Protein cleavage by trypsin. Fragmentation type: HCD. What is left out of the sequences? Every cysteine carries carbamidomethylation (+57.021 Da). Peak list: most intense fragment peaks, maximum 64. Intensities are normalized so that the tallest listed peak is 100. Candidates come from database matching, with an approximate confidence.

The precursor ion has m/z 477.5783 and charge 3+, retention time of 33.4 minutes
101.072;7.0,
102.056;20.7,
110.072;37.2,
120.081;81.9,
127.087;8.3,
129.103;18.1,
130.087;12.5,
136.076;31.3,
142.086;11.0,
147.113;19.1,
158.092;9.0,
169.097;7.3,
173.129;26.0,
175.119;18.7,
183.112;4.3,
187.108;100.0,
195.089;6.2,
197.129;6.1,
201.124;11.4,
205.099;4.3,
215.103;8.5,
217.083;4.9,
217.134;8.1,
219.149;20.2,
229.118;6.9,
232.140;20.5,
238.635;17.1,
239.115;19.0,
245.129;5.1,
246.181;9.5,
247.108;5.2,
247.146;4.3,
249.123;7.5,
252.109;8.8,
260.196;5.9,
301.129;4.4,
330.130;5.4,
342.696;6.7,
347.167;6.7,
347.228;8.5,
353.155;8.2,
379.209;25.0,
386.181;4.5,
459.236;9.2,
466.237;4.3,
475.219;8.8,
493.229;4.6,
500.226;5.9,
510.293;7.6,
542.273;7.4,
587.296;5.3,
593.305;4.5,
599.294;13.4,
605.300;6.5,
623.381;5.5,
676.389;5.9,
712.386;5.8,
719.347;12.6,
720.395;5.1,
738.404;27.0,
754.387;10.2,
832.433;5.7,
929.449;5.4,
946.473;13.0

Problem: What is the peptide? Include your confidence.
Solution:
1. VFTHNINEPFGR (0.99)

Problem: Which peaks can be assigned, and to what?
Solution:
m/z 102.056: E immonium
m/z 110.072: H immonium
m/z 120.081: F immonium
m/z 158.092: y1-NH3
m/z 175.119: y1
m/z 219.149: a2
m/z 232.140: y2
m/z 238.635: y4²⁺
m/z 247.146: b2
m/z 353.155: internal-THN
m/z 379.209: y3
m/z 386.181: internal-FTH
m/z 459.236: y4-NH3
m/z 500.226: internal-FTHN
m/z 542.273: y9²⁺
m/z 587.296: y5-H2O
m/z 599.294: b5
m/z 605.300: y5
m/z 719.347: y6
m/z 832.433: y7
m/z 929.449: y8-NH3
m/z 946.473: y8
Probably co-isolated: DVDLYTVK (2+, m/z 476.75): y1 147.113, b2 215.103, y2 246.181, b3 330.130, y3 347.228, y4 510.293, y5 623.381, y6 738.404